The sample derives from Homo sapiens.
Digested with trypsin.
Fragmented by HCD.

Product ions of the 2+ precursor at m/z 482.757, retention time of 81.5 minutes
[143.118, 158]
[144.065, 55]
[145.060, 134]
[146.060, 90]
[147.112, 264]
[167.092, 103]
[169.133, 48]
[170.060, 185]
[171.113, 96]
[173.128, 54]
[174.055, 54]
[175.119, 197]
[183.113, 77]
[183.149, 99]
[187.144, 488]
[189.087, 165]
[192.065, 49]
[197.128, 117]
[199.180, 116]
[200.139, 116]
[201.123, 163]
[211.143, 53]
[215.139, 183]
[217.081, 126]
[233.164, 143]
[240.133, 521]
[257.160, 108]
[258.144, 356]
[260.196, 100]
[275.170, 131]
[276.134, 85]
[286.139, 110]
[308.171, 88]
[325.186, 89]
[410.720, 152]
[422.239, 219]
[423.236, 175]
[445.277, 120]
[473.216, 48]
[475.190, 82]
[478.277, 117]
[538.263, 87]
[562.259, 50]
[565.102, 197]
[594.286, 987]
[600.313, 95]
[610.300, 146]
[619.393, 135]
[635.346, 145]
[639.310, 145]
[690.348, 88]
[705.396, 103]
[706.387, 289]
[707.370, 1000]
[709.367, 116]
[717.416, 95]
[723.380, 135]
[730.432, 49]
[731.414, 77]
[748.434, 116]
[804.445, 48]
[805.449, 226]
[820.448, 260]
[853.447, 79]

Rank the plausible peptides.
1. [+43.0058]-TIIGDFQK, 0.99

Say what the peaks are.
{"147.112": "y(1) +K", "275.170": "y(2) +Q", "422.239": "y(3) +F", "594.286": "y(5) +GD", "707.370": "y(6) +I", "820.448": "y(7) +I", "145.060": "b(1) +[+43.0058]-T", "258.144": "b(2) +I", "690.348": "b(6)", "257.160": "y(2)-H2O", "240.133": "b(2)-H2O", "286.139": "int(IGD)"}

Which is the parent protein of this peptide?
Synapse-associated protein 1 (SYAP1, Q96A49), residues 99 to 106.